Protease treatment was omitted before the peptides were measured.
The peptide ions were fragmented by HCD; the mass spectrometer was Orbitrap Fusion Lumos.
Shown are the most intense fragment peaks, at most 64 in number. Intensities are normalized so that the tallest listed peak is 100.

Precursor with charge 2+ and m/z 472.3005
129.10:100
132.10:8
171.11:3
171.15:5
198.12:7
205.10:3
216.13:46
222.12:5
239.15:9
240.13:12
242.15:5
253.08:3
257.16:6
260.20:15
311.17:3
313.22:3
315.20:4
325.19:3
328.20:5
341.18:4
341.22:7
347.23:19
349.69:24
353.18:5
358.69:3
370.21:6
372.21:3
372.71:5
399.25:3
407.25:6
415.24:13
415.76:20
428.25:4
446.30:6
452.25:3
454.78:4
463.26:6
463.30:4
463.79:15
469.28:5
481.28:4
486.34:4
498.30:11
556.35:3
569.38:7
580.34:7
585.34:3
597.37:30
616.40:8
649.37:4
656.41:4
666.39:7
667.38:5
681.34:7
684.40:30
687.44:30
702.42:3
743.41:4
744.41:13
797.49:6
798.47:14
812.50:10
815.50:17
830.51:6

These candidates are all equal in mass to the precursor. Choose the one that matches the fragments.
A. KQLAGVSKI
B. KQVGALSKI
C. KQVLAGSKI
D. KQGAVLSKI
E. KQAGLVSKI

The answer is E, KQAGLVSKI. b and y ions with a match: 11 for A, 9 for B, 9 for C, 9 for D and 13 for E.

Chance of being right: 99%
Ion assignments:
132.10 y1
171.11 int. GL
198.12 int. SK-H2O
216.13 int. SK
239.15 b2-H2O
240.13 b2-NH3
242.15 int. AGL
257.16 b2
260.20 y2
311.17 b3-NH3
315.20 int. VSK
328.20 b3
341.22 int. AGLV
347.23 y3
370.21 int. QAGL
399.25 y8-H2O^2+
446.30 y4
463.30 p-H2O^2+
463.79 p-NH3^2+
481.28 b5-NH3
498.30 b5
569.38 a6
580.34 b6-NH3
597.37 b6
616.40 y6
656.41 a7
666.39 b7-H2O
667.38 b7-NH3
684.40 b7
687.44 y7
797.49 y8-H2O
798.47 y8-NH3
812.50 b8
815.50 y8